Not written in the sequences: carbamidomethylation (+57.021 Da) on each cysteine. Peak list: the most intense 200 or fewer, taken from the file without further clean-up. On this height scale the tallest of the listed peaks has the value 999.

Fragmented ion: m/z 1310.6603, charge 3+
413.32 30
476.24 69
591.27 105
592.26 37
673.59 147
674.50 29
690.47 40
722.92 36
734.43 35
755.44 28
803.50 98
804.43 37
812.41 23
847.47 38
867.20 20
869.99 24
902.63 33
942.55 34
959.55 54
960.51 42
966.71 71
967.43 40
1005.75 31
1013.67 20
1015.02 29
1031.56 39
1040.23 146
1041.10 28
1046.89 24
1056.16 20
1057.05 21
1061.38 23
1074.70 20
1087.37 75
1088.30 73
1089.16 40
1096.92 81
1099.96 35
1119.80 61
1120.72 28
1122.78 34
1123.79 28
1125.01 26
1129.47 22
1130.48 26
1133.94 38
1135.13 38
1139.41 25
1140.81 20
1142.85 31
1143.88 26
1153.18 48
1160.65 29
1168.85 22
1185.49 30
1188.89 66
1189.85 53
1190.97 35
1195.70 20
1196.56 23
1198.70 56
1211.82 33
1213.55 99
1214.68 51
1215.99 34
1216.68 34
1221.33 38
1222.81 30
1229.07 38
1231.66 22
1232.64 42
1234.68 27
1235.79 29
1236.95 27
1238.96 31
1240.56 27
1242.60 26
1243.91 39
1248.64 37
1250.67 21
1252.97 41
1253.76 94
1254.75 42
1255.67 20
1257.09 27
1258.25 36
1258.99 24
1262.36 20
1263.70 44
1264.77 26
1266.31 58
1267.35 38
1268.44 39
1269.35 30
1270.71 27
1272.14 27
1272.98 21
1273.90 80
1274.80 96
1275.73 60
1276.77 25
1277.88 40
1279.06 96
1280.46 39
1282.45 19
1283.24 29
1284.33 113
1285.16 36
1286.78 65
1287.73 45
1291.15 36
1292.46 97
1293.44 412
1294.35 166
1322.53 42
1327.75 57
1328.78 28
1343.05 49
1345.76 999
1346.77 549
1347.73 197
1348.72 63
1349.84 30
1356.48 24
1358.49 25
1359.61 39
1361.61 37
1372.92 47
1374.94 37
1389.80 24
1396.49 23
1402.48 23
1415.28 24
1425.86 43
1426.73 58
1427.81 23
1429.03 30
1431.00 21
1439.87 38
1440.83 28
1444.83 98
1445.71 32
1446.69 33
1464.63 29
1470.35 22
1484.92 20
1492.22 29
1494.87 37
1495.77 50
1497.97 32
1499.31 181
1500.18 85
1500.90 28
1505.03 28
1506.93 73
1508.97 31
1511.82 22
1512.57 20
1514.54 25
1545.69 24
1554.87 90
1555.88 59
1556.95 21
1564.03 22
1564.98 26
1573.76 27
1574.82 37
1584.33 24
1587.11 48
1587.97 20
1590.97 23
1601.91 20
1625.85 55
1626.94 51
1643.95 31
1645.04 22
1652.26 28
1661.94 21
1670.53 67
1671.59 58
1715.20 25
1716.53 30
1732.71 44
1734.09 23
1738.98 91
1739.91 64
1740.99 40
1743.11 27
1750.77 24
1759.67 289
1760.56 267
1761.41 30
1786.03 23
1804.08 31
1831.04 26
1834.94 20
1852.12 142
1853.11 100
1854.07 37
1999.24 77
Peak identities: b4+ at 413.32; y5+ at 591.27; y5+ M+1 at 592.26; y12++ at 673.59; y6+ at 690.47; y7+ at 803.50; y7+ M+1 at 804.43; y8+ at 902.63; y9+ at 959.55; y9+ M+1 at 960.51; y18++ at 1040.23; y19++ at 1096.92; b12+ at 1213.55; b12+ M+1 at 1214.68; y11+ at 1248.64; b24-H2O++ at 1284.33; b24++ at 1293.44; y12-H2O+ at 1327.75; y12-H2O+ M+1 at 1328.78; y12+ at 1345.76; y12+ M+1 at 1346.77; b14+ at 1425.86; y13+ at 1444.83; y13+ M+1 at 1445.71; b15+ at 1554.87; b16+ at 1625.85; b16+ M+1 at 1626.94; b17+ at 1738.98; b17+ M+1 at 1739.91; y32++ at 1759.67; b18+ at 1852.12; b18+ M+1 at 1853.11
Likeliest peptide: GELIPDSMVGDVVLEALLFQACQVPECGVLVDGFPR (99%)
Elemental formula: C174H277N43O54S3 | Calculated mass: 3928.9413 Da | Precursor error: +4.5 ppm | Matched intensity: 39% | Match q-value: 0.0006 | Protein match: adenylate kinase (CHLRE_07g325723v5, A8JH21) | Residues: 184-219 | Species: Chlamydomonas reinhardtii | Observed mass: 3928.959 Da

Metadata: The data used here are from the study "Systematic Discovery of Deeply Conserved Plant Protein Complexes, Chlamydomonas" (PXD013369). The specimen is from Chlamydomonas reinhardtii. Sample conditions: run type: fraction series; strain: UTEX 2337 (cell wall-less); material: whole cells; extract: nuclear extract (CelLytic PN kit); method: size exclusion fractionation (BioSep-SEC-s4000), Orbitrap Fusion; fraction: 27. The digesting enzyme was trypsin. Fragment m/z values are accurate only to about 0.5.